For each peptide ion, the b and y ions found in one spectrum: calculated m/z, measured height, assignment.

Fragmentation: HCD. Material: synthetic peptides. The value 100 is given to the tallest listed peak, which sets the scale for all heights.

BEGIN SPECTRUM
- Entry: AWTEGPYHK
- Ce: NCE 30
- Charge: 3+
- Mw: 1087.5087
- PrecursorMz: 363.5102
#m/z (Th)	Int.	assignment
147.113	19	y1
258.124	22	b2
272.648	8	y4 2+
284.172	55	y2
301.158	10	y5 2+
365.680	1	y6 2+
416.203	15	y7 2+
447.235	16	y3
544.288	20	y4
601.309	100	y5
730.352	23	y6
831.400	20	y7
END SPECTRUM

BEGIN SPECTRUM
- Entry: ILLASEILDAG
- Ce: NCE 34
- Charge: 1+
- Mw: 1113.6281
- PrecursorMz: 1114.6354
#m/z (Th)	Int.	assignment
147.076	2	y2
227.175	100	b2
262.103	1	y3
340.259	58	b3
375.187	2	y4
411.297	26	b4
488.271	1	y5
498.329	7	b5
627.371	46	b6
740.455	8	b7
853.539	1	b8
968.566	1	b9
END SPECTRUM

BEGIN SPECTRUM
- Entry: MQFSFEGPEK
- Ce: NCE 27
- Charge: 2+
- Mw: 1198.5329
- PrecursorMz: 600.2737
#m/z (Th)	Int.	assignment
147.113	2	y1
260.106	50	b2
353.674	1	y6 2+
373.208	4	y3
397.190	1	y7 2+
407.175	6	b3
430.230	16	y4
470.724	1	y8 2+
494.207	1	b4
534.753	3	y9 2+
559.272	7	y5
706.341	9	y6
770.318	1	b6
793.373	30	y7
827.339	1	b7
940.441	100	y8
1068.500	8	y9
END SPECTRUM

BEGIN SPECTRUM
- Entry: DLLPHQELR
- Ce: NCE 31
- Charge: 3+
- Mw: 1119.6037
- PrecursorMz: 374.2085
#m/z (Th)	Int.	assignment
175.119	15	y1
229.118	14	b2
288.203	13	y2
341.685	100	y5 2+
390.212	52	y6 2+
417.246	18	y3
446.754	2	y7 2+
545.304	73	y4
682.363	37	y5
779.416	8	y6
END SPECTRUM

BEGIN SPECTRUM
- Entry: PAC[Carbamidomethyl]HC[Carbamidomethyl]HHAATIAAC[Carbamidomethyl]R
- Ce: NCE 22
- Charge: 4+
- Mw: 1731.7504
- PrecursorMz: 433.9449
#m/z (Th)	Int.	assignment
175.119	3	y1
203.597	7	y3 2+
239.116	21	y4 2+
295.658	3	y5 2+
324.462	5	b8 3+
335.150	22	y2
348.141	11	b9 3+
381.824	18	b10 3+
406.187	73	y3
419.519	3	b11 3+
423.198	3	y11 3+
443.198	2	b12 3+
450.671	6	b7 2+
477.224	100	y4
486.190	11	b8 2+
521.708	28	b9 2+
545.906	3	y14 3+
572.232	97	b10 2+
590.308	8	y5
628.774	32	b11 2+
664.293	11	b12 2+
691.356	4	y6
END SPECTRUM

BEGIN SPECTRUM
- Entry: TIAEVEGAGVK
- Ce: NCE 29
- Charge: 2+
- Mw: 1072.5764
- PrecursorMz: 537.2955
#m/z (Th)	Int.	assignment
147.113	10	y1
215.139	28	b2
286.176	5	b3
303.203	4	y3
374.240	2	y4
415.219	3	b4
431.261	9	y5
560.304	9	y6
659.372	16	y7
788.415	17	y8
859.452	100	y9
972.536	1	y10
END SPECTRUM

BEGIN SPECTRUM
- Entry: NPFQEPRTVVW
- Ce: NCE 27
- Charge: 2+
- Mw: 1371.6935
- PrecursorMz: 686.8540
#m/z (Th)	Int.	assignment
205.097	53	y1
212.103	18	b2
304.166	32	y2
359.171	34	b3
485.741	4	b8 2+
487.230	16	b4
507.772	2	y8 2+
535.275	25	b9 2+
581.306	7	y9 2+
584.809	34	b10 2+
616.273	18	b5
629.833	56	y10 2+
660.383	2	y5
757.436	100	y6
886.478	69	y7
970.474	3	b8
1014.537	90	y8
1069.542	29	b9
1161.605	43	y9
1168.611	33	b10
1258.658	2	y10
END SPECTRUM

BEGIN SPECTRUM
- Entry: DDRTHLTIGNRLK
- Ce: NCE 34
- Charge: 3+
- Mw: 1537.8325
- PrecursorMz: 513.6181
#m/z (Th)	Int.	assignment
147.113	73	y1
231.061	2	b2
260.197	6	y2
294.185	4	y5 2+
313.138	100	b5 2+
350.727	15	y6 2+
369.680	62	b6 2+
387.162	5	b3
401.251	14	y7 2+
416.298	2	y3
420.204	64	b7 2+
457.793	12	y8 2+
476.746	4	b8 2+
488.210	7	b4
530.341	8	y4
587.362	84	y5
625.269	91	b5
640.329	4	b11 2+
654.897	3	y11 2+
696.871	2	b12 2+
700.446	47	y6
738.353	9	b6
801.494	55	y7
839.401	3	b7
914.578	5	y8
END SPECTRUM

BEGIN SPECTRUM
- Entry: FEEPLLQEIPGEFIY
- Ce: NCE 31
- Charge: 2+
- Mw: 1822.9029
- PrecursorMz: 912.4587
#m/z (Th)	Int.	assignment
182.081	11	y1
277.118	38	b2
295.165	24	y2
406.161	19	b3
442.234	2	y3
503.214	6	b4
571.276	3	y4
616.298	15	b5
725.350	100	y6
729.382	33	b6
838.435	14	y7
857.440	14	b7
986.483	31	b8
1099.567	36	b9
1382.684	7	b12
1529.752	4	b13
END SPECTRUM

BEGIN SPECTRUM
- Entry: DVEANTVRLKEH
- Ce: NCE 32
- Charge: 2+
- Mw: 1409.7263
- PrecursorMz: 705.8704
#m/z (Th)	Int.	assignment
156.077	100	y1
215.103	40	b2
285.119	23	y2
344.145	27	b3
413.214	7	y3
415.182	7	b4
441.761	1	y7 2+
498.783	6	y8 2+
526.298	6	y4
529.225	1	b5
534.301	20	y9 2+
598.823	30	y10 2+
628.336	8	b11 2+
630.273	3	b6
648.357	12	y11 2+
682.399	11	y5
781.468	9	y6
882.516	13	y7
885.442	6	b8
996.559	23	y8
998.527	5	b9
1067.596	24	y9
1126.621	21	b10
1196.638	14	y10
1255.664	22	b11
END SPECTRUM

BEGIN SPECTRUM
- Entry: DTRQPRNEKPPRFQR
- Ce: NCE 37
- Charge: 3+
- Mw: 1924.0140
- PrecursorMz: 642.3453
#m/z (Th)	Int.	assignment
175.119	100	y1
217.082	13	b2
373.183	15	b3
377.701	32	b6 2+
400.730	28	y6 2+
450.246	17	y3
464.777	79	y7 2+
499.244	29	b8 2+
563.292	21	b9 2+
800.453	18	y6
END SPECTRUM

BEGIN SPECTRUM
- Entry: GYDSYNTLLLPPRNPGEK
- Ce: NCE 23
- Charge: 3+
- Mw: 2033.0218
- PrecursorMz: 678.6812
#m/z (Th)	Int.	assignment
147.113	1	y1
221.092	26	b2
336.119	17	b3
423.151	8	b4
430.230	1	y4
447.743	22	y8 2+
504.285	6	y9 2+
560.827	5	y10 2+
586.214	2	b5
617.369	6	y11 2+
667.893	8	y12 2+
724.915	33	y13 2+
797.426	2	y7
806.446	28	y14 2+
849.962	46	y15 2+
894.479	14	y8
907.476	100	y16 2+
1007.563	2	y9
1027.473	1	b9
1120.647	1	y10
1140.557	2	b10
END SPECTRUM

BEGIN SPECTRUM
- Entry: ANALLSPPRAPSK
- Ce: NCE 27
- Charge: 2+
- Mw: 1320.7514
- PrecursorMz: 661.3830
#m/z (Th)	Int.	assignment
147.113	11	y1
186.087	15	b2
257.124	58	b3
331.198	6	y3
370.208	37	b4
402.235	3	y4
420.240	3	y8 2+
476.782	4	y9 2+
483.293	12	b5
533.324	10	y10 2+
568.843	11	y11 2+
570.325	12	b6
655.389	6	y6
752.441	88	y7
839.473	100	y8
952.557	57	y9
991.568	5	b10
1065.641	10	y10
END SPECTRUM

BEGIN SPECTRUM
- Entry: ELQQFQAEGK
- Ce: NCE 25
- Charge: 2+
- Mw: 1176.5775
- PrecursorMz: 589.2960
#m/z (Th)	Int.	assignment
147.113	14	y1
204.134	59	y2
243.134	21	b2
333.177	30	y3
371.193	15	b3
404.214	63	y4
468.233	65	y8 2+
499.251	7	b4
524.775	8	y9 2+
532.273	68	y5
646.320	7	b5
679.341	100	y6
807.400	97	y7
935.458	67	y8
END SPECTRUM